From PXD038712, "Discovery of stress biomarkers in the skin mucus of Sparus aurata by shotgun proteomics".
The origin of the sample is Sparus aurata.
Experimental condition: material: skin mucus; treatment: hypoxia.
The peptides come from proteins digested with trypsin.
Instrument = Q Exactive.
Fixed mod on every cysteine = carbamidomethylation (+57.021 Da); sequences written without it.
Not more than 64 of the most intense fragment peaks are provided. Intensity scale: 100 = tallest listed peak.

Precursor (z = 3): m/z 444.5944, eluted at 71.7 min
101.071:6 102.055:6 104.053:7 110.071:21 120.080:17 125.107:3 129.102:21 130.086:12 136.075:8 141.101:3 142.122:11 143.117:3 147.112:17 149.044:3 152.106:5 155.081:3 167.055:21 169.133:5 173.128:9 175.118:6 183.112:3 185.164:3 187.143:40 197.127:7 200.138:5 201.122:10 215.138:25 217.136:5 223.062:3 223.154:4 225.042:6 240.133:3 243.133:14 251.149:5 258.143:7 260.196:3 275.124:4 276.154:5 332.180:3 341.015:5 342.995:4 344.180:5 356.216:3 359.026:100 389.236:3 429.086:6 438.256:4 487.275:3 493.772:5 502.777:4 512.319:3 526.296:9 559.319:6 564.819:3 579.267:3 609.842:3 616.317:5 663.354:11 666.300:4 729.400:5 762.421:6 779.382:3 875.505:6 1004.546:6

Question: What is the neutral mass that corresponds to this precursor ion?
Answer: 1330.761 Da = 3 × (m/z − 1.00728).

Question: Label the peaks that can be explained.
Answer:
- 147.112: y1 +K
- 276.154: y2 +E
- 389.236: y3 +I
- 526.296: y4 +H
- 663.354: y5 +H
- 332.180: y5^2+
- 762.421: y6 +V
- 875.505: y7 +L
- 438.256: y7^2+
- 1004.546: y8 +E
- 502.777: y8^2+
- 559.319: y9^2+ +L
- 609.842: y10^2+ +T
- 215.138: b2 +LT
- 129.102: y1-H2O
- 130.086: y1-NH3
- 258.143: y2-H2O
- 493.772: y8-H2O^2+
- 197.127: b2-H2O
- 187.143: a2
- 344.180: internal TLE
- 356.216: internal LEL
- 487.275: internal LVHH
- 102.055: immonium E
- 110.071: immonium H

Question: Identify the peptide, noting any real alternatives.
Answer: LTLELVHHIEK
Est. probability: 0.99

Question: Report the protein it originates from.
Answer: Interferon-induced GTP-binding protein Mx (MX1, A0A671ULV6), residues 354 to 364 (other genes whose proteins hold it: 2).

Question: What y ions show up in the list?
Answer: y1, y2, y3, y4, y5, y6, y7, y8, y9 and y10.